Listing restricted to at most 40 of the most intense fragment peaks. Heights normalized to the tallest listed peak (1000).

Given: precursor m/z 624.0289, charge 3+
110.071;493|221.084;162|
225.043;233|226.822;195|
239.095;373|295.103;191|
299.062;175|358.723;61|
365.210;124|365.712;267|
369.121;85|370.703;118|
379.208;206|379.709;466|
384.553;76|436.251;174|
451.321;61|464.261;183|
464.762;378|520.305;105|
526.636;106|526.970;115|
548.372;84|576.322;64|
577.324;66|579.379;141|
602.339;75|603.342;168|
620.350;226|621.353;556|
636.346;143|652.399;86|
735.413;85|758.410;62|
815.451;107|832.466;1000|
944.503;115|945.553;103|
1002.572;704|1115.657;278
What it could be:
- (tmtpro)-SLFYELPHGAK(tmtpro): good
PTMs: a TMTpro tag on the N-terminus and a TMTpro tag on K11
Monoisotopic mass: 1869.0646 Da
Precursor mass error: +0.2 ppm
Cleavages seen: 5 of 10
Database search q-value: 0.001
Source protein: ABC-type transporter, ATPase component (Bd3569, Q6MHH5)
Residues: 18-28
Precursor neutral mass: 1869.065 Da
Residues the ladder does not order: S1-F3, Y4-E5, L6-P7, G9-A10
Interpreted peaks: [(110.071, "imm H"), (358.723, "y4++"), (451.321, "y1"), (579.379, "y3"), (652.399, "b3"), (944.503, "b5")]
Further peaks fit a co-eluting peptide: (tmtpro)-GGTTHLGLPVFNTVR [z=3] - b3 520.305, b4 621.353, y5 636.346, y6 735.413, b5 758.410, y7 832.466, y8 945.553, y9 1002.572, y10 1115.657

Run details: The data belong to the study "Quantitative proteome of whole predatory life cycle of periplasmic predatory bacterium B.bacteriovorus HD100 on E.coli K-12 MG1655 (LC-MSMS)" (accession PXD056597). Sample source (organism): Bdellovibrio bacteriovorus HD100. Proteolytic enzyme: trypsin. Instrument: Orbitrap Fusion Lumos.